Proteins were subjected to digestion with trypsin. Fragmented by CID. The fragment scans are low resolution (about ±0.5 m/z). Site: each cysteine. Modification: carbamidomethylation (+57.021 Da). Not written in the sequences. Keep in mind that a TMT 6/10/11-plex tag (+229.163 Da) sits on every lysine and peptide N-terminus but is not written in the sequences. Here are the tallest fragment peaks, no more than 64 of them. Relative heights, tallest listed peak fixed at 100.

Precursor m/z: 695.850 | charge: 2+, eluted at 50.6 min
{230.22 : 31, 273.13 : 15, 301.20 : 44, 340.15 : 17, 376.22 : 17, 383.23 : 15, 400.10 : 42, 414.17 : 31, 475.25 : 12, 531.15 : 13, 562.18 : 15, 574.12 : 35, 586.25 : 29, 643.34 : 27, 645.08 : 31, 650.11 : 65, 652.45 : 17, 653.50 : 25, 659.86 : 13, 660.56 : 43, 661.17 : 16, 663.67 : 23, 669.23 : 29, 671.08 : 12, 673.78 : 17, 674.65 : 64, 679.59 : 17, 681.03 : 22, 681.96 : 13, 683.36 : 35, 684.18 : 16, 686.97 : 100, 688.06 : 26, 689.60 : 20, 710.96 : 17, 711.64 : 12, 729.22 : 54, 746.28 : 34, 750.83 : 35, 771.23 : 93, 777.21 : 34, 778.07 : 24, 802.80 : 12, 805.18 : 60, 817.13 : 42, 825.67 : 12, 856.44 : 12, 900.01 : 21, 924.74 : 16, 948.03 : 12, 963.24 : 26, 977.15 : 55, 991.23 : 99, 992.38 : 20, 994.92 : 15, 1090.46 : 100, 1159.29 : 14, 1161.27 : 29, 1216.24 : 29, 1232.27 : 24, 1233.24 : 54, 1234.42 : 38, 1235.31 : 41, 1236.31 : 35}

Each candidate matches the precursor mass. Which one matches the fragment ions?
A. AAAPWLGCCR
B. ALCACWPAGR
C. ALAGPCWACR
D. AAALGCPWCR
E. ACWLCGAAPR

The answer is B.

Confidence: 0.99
Identified fragments:
y4 400.10
y5 586.25
y6 746.28
y7 817.13
y8 977.15
y9 1090.46
b1 301.20
b2 414.17
b3 574.12
b4 645.08
b5 805.18
b6 991.23
b8 1159.29
b9 1216.24
a1 273.13
precursor-H2O(2+) 686.97
b6+i 992.38